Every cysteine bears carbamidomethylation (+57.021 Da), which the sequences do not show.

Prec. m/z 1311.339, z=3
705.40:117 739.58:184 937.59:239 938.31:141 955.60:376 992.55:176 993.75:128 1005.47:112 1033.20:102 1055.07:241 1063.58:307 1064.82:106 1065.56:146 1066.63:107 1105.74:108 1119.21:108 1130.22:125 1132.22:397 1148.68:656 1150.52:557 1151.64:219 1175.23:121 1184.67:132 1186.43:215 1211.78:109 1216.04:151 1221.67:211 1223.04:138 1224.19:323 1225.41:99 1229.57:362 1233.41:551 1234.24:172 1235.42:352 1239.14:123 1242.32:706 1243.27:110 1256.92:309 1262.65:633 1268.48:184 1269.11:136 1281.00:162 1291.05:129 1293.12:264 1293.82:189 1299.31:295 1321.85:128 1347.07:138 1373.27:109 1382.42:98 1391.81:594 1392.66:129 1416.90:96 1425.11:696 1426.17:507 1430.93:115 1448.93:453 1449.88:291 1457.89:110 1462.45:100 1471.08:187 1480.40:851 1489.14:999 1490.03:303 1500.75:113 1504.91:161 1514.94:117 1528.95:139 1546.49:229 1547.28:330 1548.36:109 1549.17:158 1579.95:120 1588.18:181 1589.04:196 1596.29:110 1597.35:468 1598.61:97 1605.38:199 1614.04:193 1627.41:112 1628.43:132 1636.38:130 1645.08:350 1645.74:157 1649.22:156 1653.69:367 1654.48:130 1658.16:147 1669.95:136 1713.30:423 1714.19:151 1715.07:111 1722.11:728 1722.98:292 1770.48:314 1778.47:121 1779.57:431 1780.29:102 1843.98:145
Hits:
* EVFIHLTDKSETIRPELSN(deam)ASDKVASASSLSQDEVK: 0.35
Precursor neutral mass: 3930.995 Da
Assigned peaks: 705.40 y6, 739.58 b6, 937.59 b8-H2O, 955.60 b8, 992.55 y9, 1063.58 y10, 1065.56 y30+++ or b9-H2O, 1132.22 y22++, 1148.68 b32+++ or y32+++, 1150.52 y11, 1151.64 y11 M+1, 1221.67 y12, 1235.42 y34+++, 1391.81 b25++, 1425.11 y27++, 1448.93 y14, 1449.88 y14 M+1, 1471.08 b27++, 1489.14 y28++, 1597.35 y30++, 1658.16 b31++, 1669.95 b14, 1722.11 y17 or b32++

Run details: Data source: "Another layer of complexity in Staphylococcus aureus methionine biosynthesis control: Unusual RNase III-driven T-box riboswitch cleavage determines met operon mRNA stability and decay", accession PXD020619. The sample was taken from Staphylococcus aureus subsp. aureus str. Newman. Experimental condition: strain: Newman; material: cells; medium: chemically defined medium without methionine; treatment: methionine addition after methionine deprivation; dose: 10 mM methionine; time: 240 min after methionine addition; method: Orbitrap Elite, label-free. Proteins were proteolysed with trypsin. The peptide ions were fragmented by CID. Fragment m/z values are accurate only to about 0.5.